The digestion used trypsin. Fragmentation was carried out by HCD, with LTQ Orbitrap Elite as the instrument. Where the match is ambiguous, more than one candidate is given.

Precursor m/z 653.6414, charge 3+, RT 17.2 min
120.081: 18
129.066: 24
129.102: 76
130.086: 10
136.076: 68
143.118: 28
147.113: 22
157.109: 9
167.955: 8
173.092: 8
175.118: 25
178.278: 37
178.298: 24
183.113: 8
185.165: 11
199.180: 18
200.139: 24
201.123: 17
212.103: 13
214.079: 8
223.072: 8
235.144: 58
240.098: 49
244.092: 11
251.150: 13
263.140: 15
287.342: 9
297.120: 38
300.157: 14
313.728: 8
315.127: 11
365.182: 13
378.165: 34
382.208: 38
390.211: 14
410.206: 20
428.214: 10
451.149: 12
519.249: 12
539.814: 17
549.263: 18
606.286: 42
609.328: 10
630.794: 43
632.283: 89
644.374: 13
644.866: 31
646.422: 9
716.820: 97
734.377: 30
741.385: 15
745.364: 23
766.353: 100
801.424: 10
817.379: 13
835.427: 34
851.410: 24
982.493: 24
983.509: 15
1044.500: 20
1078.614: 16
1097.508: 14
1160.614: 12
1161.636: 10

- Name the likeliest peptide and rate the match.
  EQGIVGDYDFTKSESQR (confidence 0.99)

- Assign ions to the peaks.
  - y_13++, 766.353
- y_12++, 716.820
- imm Y, 136.076
- b_2-H2O, 240.098
- y_10++, 630.794
- y_5, 606.286
- b_3-H2O, 297.120
- y_7, 835.427
- y_6, 734.377
- y_1, 175.118
- y_8, 982.493
- y_15++, 851.410
- b_4-H2O, 410.206
- imm F, 120.081
- y_9++, 549.263
- y_3, 390.211
- y_9, 1097.508
- y_4, 519.249
- b_3, 315.127
- b_4, 428.214
- y_1-H2O, 157.109